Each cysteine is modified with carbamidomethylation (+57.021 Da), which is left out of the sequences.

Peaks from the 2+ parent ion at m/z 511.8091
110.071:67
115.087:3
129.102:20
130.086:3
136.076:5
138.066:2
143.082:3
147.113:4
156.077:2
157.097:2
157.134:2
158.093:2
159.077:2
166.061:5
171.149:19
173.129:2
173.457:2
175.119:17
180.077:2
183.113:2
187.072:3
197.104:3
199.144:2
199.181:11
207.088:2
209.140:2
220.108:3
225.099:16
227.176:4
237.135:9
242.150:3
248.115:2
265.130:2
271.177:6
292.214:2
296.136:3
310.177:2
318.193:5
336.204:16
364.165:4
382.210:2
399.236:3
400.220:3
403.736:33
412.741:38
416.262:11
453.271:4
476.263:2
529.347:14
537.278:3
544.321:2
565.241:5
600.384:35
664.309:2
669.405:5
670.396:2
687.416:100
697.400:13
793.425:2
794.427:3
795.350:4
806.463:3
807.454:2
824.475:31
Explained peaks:
687.416: y7
110.071: imm H
412.741: y8++
600.384: y6
403.736: y8-H2O++
824.475: y8
171.149: a2
175.119: y1
225.099: internal-HS
336.204: b3
529.347: y5
416.262: y4
237.135: internal-VH
271.177: y2-NH3
318.193: b3-H2O
669.405: y7-H2O
453.271: y9-H2O++
242.150: internal-ALG
197.104: internal-HS-CO
296.136: internal-HSA
399.236: y4-NH3
806.463: y8-H2O
199.144: b2
209.140: internal-VH-CO
207.088: internal-HS-H2O
158.093: y1-NH3
807.454: y8-NH3
159.077: internal-SA
476.263: b5-H2O
Likeliest peptide: VVHSALGALR (prob. 0.99)
Modified residues: none; Error: +0.4 ppm; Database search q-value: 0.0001; From protein: Aspartate--tRNA ligase (aspS, Q8RGJ4); Species: Fusobacterium nucleatum; Residues whose order the peaks leave open: G7-L9
Likely also present: IIMVSNCGK/2 at m/z 511.26, with y1 147.113, b2 227.176, y3 364.165, b5 544.321, y5 565.241, y6 664.309, y7 795.350

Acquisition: Taxonomy: Fusobacterium nucleatum subsp. nucleatum ATCC 23726. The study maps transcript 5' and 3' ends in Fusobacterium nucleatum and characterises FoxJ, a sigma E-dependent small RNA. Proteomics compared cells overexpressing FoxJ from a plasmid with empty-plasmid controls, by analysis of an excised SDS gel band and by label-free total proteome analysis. The sample: strain: ATCC 23726; material: cells; genome: NZ_CP028109.1. Digestion of the proteins employed trypsin. The measurements used Orbitrap Fusion as the mass spectrometer and HCD for fragmentation.